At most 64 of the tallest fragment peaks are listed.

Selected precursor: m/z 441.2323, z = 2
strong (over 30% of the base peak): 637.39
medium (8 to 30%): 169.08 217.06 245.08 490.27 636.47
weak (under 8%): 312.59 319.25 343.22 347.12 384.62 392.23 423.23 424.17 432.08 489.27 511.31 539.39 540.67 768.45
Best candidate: IMFFGTR(+10)
Probability correct: 99%
Other possibilities: none
Modifications: a heavy SILAC label on R7
Calculated monoisotopic mass: 880.4505 Da
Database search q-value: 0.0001
Measured neutral mass: 880.450 Da
Residues the ladder does not order: G5-R7
Interpreted peaks: 637.39: y5, 217.06: a2, 245.08: b2, 490.27: y4, 392.23: b3, 768.45: y6, 343.22: y3, 432.08: prec-H2O^2+

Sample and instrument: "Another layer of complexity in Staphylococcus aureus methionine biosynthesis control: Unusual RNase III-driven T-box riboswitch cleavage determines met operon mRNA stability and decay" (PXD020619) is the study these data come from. The sample was sourced from Staphylococcus aureus subsp. aureus str. Newman. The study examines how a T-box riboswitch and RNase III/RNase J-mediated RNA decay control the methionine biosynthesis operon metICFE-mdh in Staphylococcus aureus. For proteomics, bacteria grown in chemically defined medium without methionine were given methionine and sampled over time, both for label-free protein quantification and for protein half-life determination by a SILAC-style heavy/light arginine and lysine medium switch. Recorded for this sample: strain: Newman; material: cells; medium: chemically defined medium without methionine; treatment: methionine addition after methionine deprivation; dose: 10 mM methionine. The digestion used trypsin. Expect fragment mass errors of up to 0.5 m/z.